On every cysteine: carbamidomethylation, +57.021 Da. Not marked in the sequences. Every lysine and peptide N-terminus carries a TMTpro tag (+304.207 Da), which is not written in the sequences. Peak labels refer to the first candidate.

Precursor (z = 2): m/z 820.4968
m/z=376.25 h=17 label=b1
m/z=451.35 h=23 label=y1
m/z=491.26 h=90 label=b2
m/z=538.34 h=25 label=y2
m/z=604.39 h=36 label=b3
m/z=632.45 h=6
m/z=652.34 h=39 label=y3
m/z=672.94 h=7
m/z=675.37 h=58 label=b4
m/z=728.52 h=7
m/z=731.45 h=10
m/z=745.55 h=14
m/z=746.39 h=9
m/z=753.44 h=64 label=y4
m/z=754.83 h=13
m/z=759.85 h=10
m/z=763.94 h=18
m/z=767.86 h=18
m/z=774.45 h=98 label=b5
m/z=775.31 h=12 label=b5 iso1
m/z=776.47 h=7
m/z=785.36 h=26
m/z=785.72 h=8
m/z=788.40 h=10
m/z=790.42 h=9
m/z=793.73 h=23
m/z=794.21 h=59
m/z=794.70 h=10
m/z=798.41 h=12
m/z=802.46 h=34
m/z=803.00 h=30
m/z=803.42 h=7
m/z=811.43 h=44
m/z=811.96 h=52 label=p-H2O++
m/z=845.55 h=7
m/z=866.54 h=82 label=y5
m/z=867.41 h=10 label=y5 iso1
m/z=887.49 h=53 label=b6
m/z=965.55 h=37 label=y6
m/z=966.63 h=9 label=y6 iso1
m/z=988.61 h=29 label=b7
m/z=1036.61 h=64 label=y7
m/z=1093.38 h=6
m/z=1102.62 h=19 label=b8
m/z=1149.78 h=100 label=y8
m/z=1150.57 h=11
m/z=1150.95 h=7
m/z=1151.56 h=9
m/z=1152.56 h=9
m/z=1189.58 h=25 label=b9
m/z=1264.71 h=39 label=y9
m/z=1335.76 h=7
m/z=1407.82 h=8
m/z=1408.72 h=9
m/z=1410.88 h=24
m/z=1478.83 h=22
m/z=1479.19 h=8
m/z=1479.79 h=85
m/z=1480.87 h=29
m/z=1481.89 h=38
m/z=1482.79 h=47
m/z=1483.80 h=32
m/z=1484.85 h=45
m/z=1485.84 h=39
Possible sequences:
  ADIAVLTNSK, 99%
Calculated mass: 1638.9802 Da; Mass error: -0.7 ppm; Bond coverage: 9 of 9; Order taken from the database: none

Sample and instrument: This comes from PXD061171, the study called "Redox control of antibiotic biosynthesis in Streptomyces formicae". Source organism: Streptomyces formicae. Conditions of this sample: material: whole-cell biomass; medium: SFM agar; time: 5 days growth. The enzyme used for digestion was trypsin. Peptides were fragmented with CID and the spectra were recorded on Orbitrap Eclipse. The fragment scans are low resolution (about ±0.5 m/z).